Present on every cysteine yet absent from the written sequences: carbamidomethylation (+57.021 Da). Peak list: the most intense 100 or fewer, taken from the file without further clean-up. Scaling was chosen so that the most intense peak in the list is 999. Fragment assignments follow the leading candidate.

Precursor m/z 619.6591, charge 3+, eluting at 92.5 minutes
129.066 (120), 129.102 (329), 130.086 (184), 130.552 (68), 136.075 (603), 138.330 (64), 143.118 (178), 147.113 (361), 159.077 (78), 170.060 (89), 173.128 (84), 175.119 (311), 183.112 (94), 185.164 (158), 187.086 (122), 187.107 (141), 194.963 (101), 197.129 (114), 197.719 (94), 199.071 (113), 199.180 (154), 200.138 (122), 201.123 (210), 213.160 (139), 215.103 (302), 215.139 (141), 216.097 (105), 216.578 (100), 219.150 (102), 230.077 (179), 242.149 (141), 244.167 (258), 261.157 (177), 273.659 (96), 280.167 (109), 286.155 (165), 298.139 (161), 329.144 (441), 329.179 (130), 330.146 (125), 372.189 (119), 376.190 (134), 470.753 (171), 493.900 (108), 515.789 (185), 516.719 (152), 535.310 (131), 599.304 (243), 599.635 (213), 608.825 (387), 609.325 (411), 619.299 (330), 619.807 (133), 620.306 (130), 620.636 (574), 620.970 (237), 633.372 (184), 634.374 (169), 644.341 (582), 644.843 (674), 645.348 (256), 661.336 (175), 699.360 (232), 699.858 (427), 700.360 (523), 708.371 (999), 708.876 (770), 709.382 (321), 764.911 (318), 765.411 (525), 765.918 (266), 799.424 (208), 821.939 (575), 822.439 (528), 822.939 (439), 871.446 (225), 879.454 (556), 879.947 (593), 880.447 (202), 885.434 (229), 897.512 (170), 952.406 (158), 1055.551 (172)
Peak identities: 175.12 y1, 515.79 y8²⁺, 608.83 y10²⁺, 644.34 y11²⁺, 708.37 y12²⁺, 764.91 y13²⁺, 821.94 y14²⁺, 879.45 y15²⁺, 215.10 b2, 329.14 b3, 799.42 y6-NH3, 699.36 y12-H2O²⁺, 699.86 y12-NH3²⁺, 187.11 a2, 330.15 b3 13C, 609.33 y10²⁺ 13C, 644.84 y11²⁺ 13C, 645.35 y11²⁺ 13C2, 700.36 y12-NH3²⁺ 13C, 708.88 y12²⁺ 13C, 709.38 y12²⁺ 13C2, 765.41 y13²⁺ 13C, 765.92 y13²⁺ 13C2, 822.44 y14²⁺ 13C, 822.94 y14²⁺ 13C2
Hits:
1. VDNIQAGELTEGIWRR: 99%
Modifications: none; Chemical formula: C80H129N25O26; Calculated monoisotopic mass: 1855.9541 Da; Bond coverage: 8 of 15; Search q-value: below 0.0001; Source protein: FACT complex subunit SSRP1 (Ssrp1, Q08943); Location: 40-55; Neutral mass: 1855.955 Da

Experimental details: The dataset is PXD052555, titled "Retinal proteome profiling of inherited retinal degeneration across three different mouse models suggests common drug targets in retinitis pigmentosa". Biological source: Mus musculus. Sample details: material: retina; genotype: wild type; health: healthy; time: postnatal day 38; setting: dark rearing to postnatal day 28, then cyclic light rearing for 9 days; sex: female. Enzyme used for proteolysis: trypsin. How were the spectra acquired? On Q Exactive, using HCD.